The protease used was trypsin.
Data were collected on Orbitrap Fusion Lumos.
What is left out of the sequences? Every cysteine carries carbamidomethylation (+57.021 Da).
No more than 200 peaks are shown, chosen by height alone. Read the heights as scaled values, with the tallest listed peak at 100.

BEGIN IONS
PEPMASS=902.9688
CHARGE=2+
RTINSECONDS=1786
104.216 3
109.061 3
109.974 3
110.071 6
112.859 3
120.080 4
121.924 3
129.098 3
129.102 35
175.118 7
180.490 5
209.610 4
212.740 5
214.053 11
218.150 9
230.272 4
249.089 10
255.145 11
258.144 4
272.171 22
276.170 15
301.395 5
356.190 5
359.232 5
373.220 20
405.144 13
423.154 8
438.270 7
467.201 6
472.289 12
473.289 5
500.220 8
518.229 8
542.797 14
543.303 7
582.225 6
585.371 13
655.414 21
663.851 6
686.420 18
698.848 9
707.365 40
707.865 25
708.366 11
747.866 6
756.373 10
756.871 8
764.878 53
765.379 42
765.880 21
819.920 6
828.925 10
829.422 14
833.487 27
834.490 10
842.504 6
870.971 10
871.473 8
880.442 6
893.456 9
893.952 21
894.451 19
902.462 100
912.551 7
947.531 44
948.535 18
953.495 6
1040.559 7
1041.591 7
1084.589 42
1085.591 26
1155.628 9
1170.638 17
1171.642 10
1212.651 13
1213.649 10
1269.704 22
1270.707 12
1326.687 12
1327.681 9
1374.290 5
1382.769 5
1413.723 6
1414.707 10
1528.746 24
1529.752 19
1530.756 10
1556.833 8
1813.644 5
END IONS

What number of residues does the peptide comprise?
16 residues in total.

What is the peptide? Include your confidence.
  TM[+15.9949]SSIVEEEKPQLVAK - almost certain, 99%

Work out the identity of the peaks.
y1-H2O: 129.102
y2: 218.150
b2: 249.089
b4-H2O: 405.144
b4: 423.154
b5-H2O: 518.229
y6: 655.414
parent-CH4SO 2+: 870.971
parent-CH4SO 2+ isotope: 871.473
y8: 912.551
y9: 1041.591
y10: 1170.638
y10 isotope: 1171.642
y11: 1269.704
y11 isotope: 1270.707

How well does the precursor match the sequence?
The calculated value is m/z 902.9717, and the resulting error is -3.2 ppm.

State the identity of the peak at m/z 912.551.
m/z 912.551 is labelled y8, which refers to the last 8 residues (EKPQLVAK), charge 1+.

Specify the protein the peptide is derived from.
Sugar transferase (CTI18_06615, A0A2G8IBW2), residues 73 to 88; it is shared, with other genes numbering 9.